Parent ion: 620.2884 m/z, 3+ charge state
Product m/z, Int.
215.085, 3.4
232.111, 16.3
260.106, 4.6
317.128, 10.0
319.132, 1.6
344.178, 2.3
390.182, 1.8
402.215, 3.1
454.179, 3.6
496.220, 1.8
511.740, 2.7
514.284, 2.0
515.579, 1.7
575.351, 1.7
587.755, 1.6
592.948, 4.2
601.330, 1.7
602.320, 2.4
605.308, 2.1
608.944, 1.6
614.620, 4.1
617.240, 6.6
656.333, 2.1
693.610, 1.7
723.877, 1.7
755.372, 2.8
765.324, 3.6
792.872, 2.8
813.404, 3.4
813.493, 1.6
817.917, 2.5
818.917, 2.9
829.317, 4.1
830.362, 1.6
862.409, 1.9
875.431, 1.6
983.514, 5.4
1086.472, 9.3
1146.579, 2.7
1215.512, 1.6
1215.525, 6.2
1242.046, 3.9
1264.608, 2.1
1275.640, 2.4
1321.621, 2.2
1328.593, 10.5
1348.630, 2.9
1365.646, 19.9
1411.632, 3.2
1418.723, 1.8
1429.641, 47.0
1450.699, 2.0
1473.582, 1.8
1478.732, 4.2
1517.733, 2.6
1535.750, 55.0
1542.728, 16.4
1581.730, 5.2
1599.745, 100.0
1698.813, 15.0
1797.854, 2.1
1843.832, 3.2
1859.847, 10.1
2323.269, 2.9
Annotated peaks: 454.179 [y3], 617.240 [y4], 829.317 [y6], 1086.472 [y8], 1215.512 [y9], 1328.593 [y10], 1429.641 [y11], 1542.728 [y12], 1599.745 [y13], 1698.813 [y14], 260.106 [b2], 317.128 [b3], 390.182 [y3-CH4SO], 765.324 [y6-CH4SO], 1365.646 [y11-CH4SO], 1411.632 [y11-H2O], 1478.732 [y12-CH4SO], 1535.750 [y13-CH4SO], 1581.730 [y13-H2O], 755.372 [b7-H2O], 232.111 [a2], 344.178 [int. TIE]
Likeliest peptide: C[Carbamidomethyl]VGITIETRPDYC[Carbamidomethyl]M[Oxidation]K
Conf.: 0.99
PTMs: carbamidomethylation on C1, carbamidomethylation on C13 and oxidation on M14 | Chemical formula: C77H127N21O26S3 | Calculated mass: 1857.8423 Da | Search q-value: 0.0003 | Taxon: Mus musculus | Precursor neutral mass: 1857.843 Da

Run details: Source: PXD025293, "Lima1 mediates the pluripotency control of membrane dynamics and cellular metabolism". The sample is from Mus musculus. Conditions of this sample: treatment: proximity-dependent biotinylation of Lima1 interactors; extract: anti-biotin antibody enrichment of biotinylated peptides. The peptides come from proteins digested with trypsin. The instrument in this experiment was timsTOF Pro. Fragment m/z values are singly charged equivalents where a charge could be assigned, and as recorded otherwise.